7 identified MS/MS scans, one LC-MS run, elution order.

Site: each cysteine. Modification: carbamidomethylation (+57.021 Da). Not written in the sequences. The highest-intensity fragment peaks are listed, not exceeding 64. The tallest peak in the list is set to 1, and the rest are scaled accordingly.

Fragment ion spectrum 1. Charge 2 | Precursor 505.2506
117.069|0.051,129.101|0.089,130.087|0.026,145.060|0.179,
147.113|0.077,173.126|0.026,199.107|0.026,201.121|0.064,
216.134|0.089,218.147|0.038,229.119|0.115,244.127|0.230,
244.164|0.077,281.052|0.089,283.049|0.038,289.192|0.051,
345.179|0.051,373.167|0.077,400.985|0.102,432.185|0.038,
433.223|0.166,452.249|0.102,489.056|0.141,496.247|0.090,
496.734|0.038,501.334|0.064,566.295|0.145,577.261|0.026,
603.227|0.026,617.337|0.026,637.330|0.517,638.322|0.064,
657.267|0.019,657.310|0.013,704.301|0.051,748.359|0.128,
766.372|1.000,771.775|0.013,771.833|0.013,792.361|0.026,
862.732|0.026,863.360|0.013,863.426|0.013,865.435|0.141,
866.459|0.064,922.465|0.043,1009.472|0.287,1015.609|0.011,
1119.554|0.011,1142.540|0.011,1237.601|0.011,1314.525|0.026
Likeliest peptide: SGVEANYAAK - 99%
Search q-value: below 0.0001
Ions assigned:
117.069|0.051 ?,129.101|0.089 y1-H2O,130.087|0.026 y1-NH3,145.060|0.179 b2,
147.113|0.077 y1,173.126|0.026 ?,199.107|0.026 ?,201.121|0.064 y2-NH3,
216.134|0.089 a3,218.147|0.038 y2,229.119|0.115 VE internal,244.127|0.230 b3,
244.164|0.077 ?,281.052|0.089 ?,283.049|0.038 ?,289.192|0.051 y3,
345.179|0.051 a4,373.167|0.077 b4,400.985|0.102 ?,432.185|0.038 ?,
433.223|0.166 y8++,452.249|0.102 y4,489.056|0.141 ?,496.247|0.090 p-H2O++,
496.734|0.038 p-NH3++,501.334|0.064 ?,566.295|0.145 y5,577.261|0.026 ?,
603.227|0.026 ?,617.337|0.026 ?,637.330|0.517 y6,638.322|0.064 ?,
657.267|0.019 ?,657.310|0.013 ?,704.301|0.051 b7-NH3,748.359|0.128 y7-H2O,
766.372|1.000 y7,771.775|0.013 ?,771.833|0.013 ?,792.361|0.026 b8,
862.732|0.026 ?,863.360|0.013 ?,863.426|0.013 ?,865.435|0.141 y8,
866.459|0.064 ?,922.465|0.043 y9,1009.472|0.287 ?,1015.609|0.011 ?,
1119.554|0.011 ?,1142.540|0.011 ?,1237.601|0.011 ?,1314.525|0.026 ?

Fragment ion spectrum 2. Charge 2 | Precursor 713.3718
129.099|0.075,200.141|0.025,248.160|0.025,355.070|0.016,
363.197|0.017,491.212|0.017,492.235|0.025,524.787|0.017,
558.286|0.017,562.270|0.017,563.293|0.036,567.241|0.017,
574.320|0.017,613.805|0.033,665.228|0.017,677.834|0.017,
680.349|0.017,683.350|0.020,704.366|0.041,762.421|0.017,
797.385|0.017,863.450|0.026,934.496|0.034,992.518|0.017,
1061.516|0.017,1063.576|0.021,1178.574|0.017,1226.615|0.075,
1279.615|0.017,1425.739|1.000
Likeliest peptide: AKYEATAKEWTK - 99%
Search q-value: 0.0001
Ions assigned:
129.099|0.075 ?,200.141|0.025 b2,248.160|0.025 y2,355.070|0.016 ?,
363.197|0.017 b3,491.212|0.017 ?,492.235|0.025 ?,524.787|0.017 ?,
558.286|0.017 ?,562.270|0.017 ?,563.293|0.036 b5,567.241|0.017 ?,
574.320|0.017 ?,613.805|0.033 y10++,665.228|0.017 ?,677.834|0.017 ?,
680.349|0.017 ?,683.350|0.020 ?,704.366|0.041 p-H2O++,762.421|0.017 y6,
797.385|0.017 ?,863.450|0.026 b8,934.496|0.034 y8,992.518|0.017 b9,
1061.516|0.017 ?,1063.576|0.021 ?,1178.574|0.017 b10,1226.615|0.075 y10,
1279.615|0.017 b11,1425.739|1.000 p

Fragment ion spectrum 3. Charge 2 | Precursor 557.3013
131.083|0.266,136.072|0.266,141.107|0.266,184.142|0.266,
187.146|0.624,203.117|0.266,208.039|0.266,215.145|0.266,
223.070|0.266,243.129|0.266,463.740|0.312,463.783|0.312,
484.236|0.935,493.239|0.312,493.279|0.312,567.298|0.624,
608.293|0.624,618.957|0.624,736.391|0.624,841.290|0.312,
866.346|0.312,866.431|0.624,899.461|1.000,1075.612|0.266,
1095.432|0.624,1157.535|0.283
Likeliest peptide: TLYKDFAQK - 99%
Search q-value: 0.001
Ions assigned:
131.083|0.266 ?,136.072|0.266 ?,141.107|0.266 ?,184.142|0.266 ?,
187.146|0.624 a2,203.117|0.266 ?,208.039|0.266 ?,215.145|0.266 ?,
223.070|0.266 ?,243.129|0.266 ?,463.740|0.312 ?,463.783|0.312 ?,
484.236|0.935 ?,493.239|0.312 ?,493.279|0.312 y4,567.298|0.624 ?,
608.293|0.624 y5,618.957|0.624 ?,736.391|0.624 y6,841.290|0.312 ?,
866.346|0.312 ?,866.431|0.624 ?,899.461|1.000 y7,1075.612|0.266 ?,
1095.432|0.624 ?,1157.535|0.283 ?

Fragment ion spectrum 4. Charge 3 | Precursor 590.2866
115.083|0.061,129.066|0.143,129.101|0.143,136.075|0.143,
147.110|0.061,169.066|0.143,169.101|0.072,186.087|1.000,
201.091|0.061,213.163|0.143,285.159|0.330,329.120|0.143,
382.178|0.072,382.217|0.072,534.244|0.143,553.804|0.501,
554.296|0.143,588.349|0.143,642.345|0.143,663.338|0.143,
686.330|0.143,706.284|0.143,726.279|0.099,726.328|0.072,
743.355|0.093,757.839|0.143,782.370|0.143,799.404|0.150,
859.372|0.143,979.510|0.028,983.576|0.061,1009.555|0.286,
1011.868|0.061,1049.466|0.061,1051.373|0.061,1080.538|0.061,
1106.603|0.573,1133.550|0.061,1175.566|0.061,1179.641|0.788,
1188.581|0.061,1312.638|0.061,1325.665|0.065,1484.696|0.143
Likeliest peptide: GQVCSMPPIINSNHSK - 90%
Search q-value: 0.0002
Ions assigned:
115.083|0.061 ?,129.066|0.143 ?,129.101|0.143 ?,136.075|0.143 ?,
147.110|0.061 y1,169.066|0.143 ?,169.101|0.072 ?,186.087|1.000 b2,
201.091|0.061 ?,213.163|0.143 ?,285.159|0.330 b3,329.120|0.143 ?,
382.178|0.072 ?,382.217|0.072 ?,534.244|0.143 ?,553.804|0.501 y10++,
554.296|0.143 ?,588.349|0.143 ?,642.345|0.143 ?,663.338|0.143 ?,
686.330|0.143 y6,706.284|0.143 ?,726.279|0.099 ?,726.328|0.072 ?,
743.355|0.093 ?,757.839|0.143 ?,782.370|0.143 y7-NH3,799.404|0.150 y7,
859.372|0.143 ?,979.510|0.028 ?,983.576|0.061 ?,1009.555|0.286 y9,
1011.868|0.061 ?,1049.466|0.061 ?,1051.373|0.061 ?,1080.538|0.061 ?,
1106.603|0.573 y10,1133.550|0.061 ?,1175.566|0.061 ?,1179.641|0.788 ?,
1188.581|0.061 ?,1312.638|0.061 ?,1325.665|0.065 ?,1484.696|0.143 y13

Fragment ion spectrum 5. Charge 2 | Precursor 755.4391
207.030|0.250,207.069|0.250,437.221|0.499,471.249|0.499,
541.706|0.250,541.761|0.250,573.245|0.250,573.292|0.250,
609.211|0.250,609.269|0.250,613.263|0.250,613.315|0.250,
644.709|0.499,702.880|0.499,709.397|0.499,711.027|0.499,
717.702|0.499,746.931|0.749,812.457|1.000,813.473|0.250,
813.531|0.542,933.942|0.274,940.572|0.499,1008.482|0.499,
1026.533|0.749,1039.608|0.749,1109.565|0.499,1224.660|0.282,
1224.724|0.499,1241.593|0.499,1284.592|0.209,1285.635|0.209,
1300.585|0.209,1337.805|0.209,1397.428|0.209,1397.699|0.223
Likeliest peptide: ATIGQVKPIIEGQR - 90%
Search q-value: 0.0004
Ions assigned:
207.030|0.250 ?,207.069|0.250 ?,437.221|0.499 ?,471.249|0.499 b5,
541.706|0.250 ?,541.761|0.250 ?,573.245|0.250 ?,573.292|0.250 ?,
609.211|0.250 ?,609.269|0.250 ?,613.263|0.250 ?,613.315|0.250 ?,
644.709|0.499 ?,702.880|0.499 ?,709.397|0.499 ?,711.027|0.499 ?,
717.702|0.499 ?,746.931|0.749 p-NH3++,812.457|1.000 y7,813.473|0.250 ?,
813.531|0.542 ?,933.942|0.274 ?,940.572|0.499 y8,1008.482|0.499 ?,
1026.533|0.749 ?,1039.608|0.749 y9,1109.565|0.499 ?,1224.660|0.282 ?,
1224.724|0.499 y11,1241.593|0.499 ?,1284.592|0.209 ?,1285.635|0.209 ?,
1300.585|0.209 ?,1337.805|0.209 y12,1397.428|0.209 ?,1397.699|0.223 ?

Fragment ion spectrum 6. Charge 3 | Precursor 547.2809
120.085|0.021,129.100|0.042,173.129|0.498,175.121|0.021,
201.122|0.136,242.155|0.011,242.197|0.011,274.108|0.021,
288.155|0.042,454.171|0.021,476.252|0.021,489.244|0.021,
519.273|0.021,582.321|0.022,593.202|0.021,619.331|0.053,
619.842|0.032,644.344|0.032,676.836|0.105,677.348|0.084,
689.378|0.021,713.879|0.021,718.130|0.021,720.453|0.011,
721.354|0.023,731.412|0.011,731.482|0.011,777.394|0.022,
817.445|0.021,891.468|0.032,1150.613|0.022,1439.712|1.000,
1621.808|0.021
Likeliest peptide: SISDSLEYVRDISR - 90%
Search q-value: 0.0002
Ions assigned:
120.085|0.021 ?,129.100|0.042 ?,173.129|0.498 a2,175.121|0.021 y1,
201.122|0.136 b2,242.155|0.011 ?,242.197|0.011 ?,274.108|0.021 ?,
288.155|0.042 b3,454.171|0.021 ?,476.252|0.021 ?,489.244|0.021 ?,
519.273|0.021 y8++,582.321|0.022 ?,593.202|0.021 ?,619.331|0.053 y10++,
619.842|0.032 ?,644.344|0.032 ?,676.836|0.105 y11++,677.348|0.084 ?,
689.378|0.021 ?,713.879|0.021 ?,718.130|0.021 ?,720.453|0.011 ?,
721.354|0.023 ?,731.412|0.011 ?,731.482|0.011 ?,777.394|0.022 ?,
817.445|0.021 ?,891.468|0.032 y7-NH3,1150.613|0.022 y9,1439.712|1.000 y12,
1621.808|0.021 ?

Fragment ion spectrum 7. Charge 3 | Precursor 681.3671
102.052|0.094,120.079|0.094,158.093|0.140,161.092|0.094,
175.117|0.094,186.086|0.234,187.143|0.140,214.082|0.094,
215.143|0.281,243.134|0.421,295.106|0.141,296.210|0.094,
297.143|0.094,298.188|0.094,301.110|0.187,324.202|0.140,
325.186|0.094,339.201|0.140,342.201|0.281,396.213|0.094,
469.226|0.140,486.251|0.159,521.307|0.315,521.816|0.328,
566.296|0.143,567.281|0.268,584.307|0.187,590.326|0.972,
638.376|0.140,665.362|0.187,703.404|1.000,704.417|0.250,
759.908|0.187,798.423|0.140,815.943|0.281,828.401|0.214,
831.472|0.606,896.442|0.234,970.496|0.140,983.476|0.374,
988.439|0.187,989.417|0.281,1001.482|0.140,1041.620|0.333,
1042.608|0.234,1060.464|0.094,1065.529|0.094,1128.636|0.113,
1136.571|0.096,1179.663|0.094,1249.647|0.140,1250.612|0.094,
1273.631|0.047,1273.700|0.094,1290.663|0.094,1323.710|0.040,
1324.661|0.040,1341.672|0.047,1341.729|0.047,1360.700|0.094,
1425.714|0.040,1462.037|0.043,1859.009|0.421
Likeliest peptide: ELVAGNVSGSSPLQISTNLR - 90%
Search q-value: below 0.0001
Ions assigned:
102.052|0.094 ?,120.079|0.094 ?,158.093|0.140 y1-NH3,161.092|0.094 ?,
175.117|0.094 y1,186.086|0.234 ?,187.143|0.140 ?,214.082|0.094 ?,
215.143|0.281 a2,243.134|0.421 b2,295.106|0.141 ?,296.210|0.094 ?,
297.143|0.094 ?,298.188|0.094 ?,301.110|0.187 ?,324.202|0.140 ?,
325.186|0.094 ?,339.201|0.140 PLQ internal,342.201|0.281 b3,396.213|0.094 ?,
469.226|0.140 ?,486.251|0.159 ?,521.307|0.315 y9++,521.816|0.328 ?,
566.296|0.143 b6-H2O,567.281|0.268 b6-NH3,584.307|0.187 b6,590.326|0.972 y5,
638.376|0.140 ?,665.362|0.187 b7-H2O,703.404|1.000 y6,704.417|0.250 ?,
759.908|0.187 ?,798.423|0.140 ?,815.943|0.281 ?,828.401|0.214 ?,
831.472|0.606 y7,896.442|0.234 b10-H2O,970.496|0.140 ?,983.476|0.374 b11-H2O,
988.439|0.187 ?,989.417|0.281 ?,1001.482|0.140 b11,1041.620|0.333 y9,
1042.608|0.234 ?,1060.464|0.094 ?,1065.529|0.094 ?,1128.636|0.113 y10,
1136.571|0.096 ?,1179.663|0.094 ?,1249.647|0.140 ?,1250.612|0.094 ?,
1273.631|0.047 ?,1273.700|0.094 ?,1290.663|0.094 ?,1323.710|0.040 ?,
1324.661|0.040 ?,1341.672|0.047 ?,1341.729|0.047 y13-H2O,1360.700|0.094 ?,
1425.714|0.040 ?,1462.037|0.043 ?,1859.009|0.421 ?

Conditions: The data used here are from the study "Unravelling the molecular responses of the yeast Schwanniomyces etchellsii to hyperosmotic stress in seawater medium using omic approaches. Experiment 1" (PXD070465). Recorded for this sample: organism: Schwanniomyces etchellsii; strain: CECT 11406; material: yeast cells. Peptides were produced with trypsin as the protease. Instrument of acquisition: TripleTOF 6600+.